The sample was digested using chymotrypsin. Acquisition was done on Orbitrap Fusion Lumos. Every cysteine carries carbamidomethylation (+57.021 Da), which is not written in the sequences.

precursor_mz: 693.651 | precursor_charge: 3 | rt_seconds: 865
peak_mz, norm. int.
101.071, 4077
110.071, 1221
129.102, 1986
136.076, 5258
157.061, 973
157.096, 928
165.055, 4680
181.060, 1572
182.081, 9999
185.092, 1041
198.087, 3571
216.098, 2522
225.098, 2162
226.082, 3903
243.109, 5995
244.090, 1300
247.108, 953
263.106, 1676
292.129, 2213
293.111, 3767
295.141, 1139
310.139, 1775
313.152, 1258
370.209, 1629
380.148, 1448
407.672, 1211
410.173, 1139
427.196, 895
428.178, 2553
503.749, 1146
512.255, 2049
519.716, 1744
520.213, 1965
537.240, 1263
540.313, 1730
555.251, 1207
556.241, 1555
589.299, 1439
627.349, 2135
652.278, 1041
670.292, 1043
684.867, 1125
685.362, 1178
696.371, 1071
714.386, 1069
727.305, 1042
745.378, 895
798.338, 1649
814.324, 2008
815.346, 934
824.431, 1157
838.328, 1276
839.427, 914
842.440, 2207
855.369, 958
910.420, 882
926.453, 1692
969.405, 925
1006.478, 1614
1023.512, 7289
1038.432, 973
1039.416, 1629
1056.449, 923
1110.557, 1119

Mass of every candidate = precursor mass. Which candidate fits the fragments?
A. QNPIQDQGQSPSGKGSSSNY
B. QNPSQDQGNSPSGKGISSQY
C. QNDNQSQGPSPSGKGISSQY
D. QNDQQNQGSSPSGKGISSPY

QNPSQDQGNSPSGKGISSQY, candidate B. Matches among the b and y ions: 2 for A, 15 for B, 10 for C and 2 for D.

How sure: secure, 99%
Assignments:
182.081,y1
1023.512,y10
243.109,b2
136.076,immonium Y
101.071,a1
226.082,b2-17
293.111,y2-17
198.087,int(SQ-18)
428.178,int(PSQD)
216.098,int(SQ)
292.129,y2-18
225.098,b2-18
512.255,y10(2+)
310.139,y2
540.313,int(PSGKGI)
926.453,y9
798.338,b7
370.209,int(PSGK)
1039.416,b10-17
1006.478,y10-17
556.241,int(PSQDQ)
380.148,y3-17
838.328,b8-17
537.240,b5-18
313.152,int(PSQ)
555.251,b5
503.749,y10-17(2+)
410.173,b4-17
295.141,int(PSQ-18)
1110.557,y11
670.292,b6
185.092,int(PS)
652.278,b6-18
1038.432,b10-18
855.369,b8
157.096,int(PS-28)
969.405,b9
1056.449,b10
839.427,y8
427.196,b4
910.420,y18-17(2+)